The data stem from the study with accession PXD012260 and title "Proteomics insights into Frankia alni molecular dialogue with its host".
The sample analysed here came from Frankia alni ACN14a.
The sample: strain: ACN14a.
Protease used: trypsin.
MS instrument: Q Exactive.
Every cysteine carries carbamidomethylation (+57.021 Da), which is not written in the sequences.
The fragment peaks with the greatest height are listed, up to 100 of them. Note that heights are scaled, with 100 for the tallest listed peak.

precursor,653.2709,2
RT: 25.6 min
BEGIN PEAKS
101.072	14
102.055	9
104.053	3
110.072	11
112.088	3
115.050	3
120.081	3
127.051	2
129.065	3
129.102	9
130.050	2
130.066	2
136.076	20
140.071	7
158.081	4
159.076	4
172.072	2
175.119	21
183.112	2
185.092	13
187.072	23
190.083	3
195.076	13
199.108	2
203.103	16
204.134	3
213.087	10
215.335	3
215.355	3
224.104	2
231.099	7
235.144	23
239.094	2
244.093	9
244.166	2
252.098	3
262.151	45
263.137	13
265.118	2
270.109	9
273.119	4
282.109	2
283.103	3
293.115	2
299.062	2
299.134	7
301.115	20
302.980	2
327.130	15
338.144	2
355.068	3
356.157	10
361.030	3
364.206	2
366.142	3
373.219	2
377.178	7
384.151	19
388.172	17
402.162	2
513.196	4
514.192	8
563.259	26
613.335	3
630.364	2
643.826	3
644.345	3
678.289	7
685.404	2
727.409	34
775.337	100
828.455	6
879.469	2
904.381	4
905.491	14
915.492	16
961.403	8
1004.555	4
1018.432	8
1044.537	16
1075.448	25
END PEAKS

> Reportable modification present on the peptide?
The answer is no.

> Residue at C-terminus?
R = arginine.

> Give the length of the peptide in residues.
It contains 12 residues.

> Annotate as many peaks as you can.
a1 102.055; imm R-NH3 112.088; GG internal 115.050; TG internal 159.076; GGG internal 172.072; y1 175.119; GE internal 187.072; a2 203.103; b2-H2O 213.087; b2 231.099; GGE internal 244.093; y2 262.151; b3-H2O 270.109; TGGG internal 273.119; GGGE internal 301.115; b4-H2O 327.130; y3 377.178; b5-H2O 384.151; y6++ 388.172; b5 402.162; b6-H2O 513.196; PDWD internal 514.192; y4 563.259; y5 678.289; y6 775.337; y7 904.381; y8 961.403; y9 1018.432; y10 1075.448

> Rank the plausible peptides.
1) ETGGGEPDWDSR (prob. 0.99)
Likely also present: VYESTPTGVTPR, charge 2, m/z 653.84; its peaks: y3 373.219; y7 727.409; y8 828.455; y9 915.492; y10 1044.537